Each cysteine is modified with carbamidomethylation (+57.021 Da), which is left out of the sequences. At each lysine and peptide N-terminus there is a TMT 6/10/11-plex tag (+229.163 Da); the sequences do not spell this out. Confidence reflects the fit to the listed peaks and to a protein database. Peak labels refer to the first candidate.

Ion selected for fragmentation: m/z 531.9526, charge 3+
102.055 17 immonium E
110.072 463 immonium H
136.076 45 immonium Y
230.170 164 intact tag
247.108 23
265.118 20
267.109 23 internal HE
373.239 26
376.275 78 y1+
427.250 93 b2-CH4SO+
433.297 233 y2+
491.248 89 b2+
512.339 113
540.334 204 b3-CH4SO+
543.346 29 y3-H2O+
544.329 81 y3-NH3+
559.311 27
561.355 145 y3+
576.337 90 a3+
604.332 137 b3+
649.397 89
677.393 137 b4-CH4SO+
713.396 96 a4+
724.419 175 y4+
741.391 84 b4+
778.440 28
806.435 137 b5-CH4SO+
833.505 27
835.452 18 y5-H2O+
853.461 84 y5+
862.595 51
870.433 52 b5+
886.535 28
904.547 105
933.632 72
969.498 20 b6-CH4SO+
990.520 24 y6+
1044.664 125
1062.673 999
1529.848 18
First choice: M[Oxidation]NIHEYQGK
ID confidence: very strong, 99%
Chemical formula: C64[13C]8H114N16[15N]2O20S
Backbone bonds with an ion: 7 of 8
Source protein: Succinate--CoA ligase [ADP-forming] subunit beta (sucC, P66871)
Location: 1-9
Observed mass: 1592.836 Da

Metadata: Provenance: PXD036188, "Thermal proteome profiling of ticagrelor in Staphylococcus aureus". The sample was sourced from Staphylococcus aureus. Sample conditions: tmt mix: ticagrelor doses and temperatures (2D thermal proteome profiling). Proteins were subjected to digestion with trypsin. Data were collected on Q Exactive.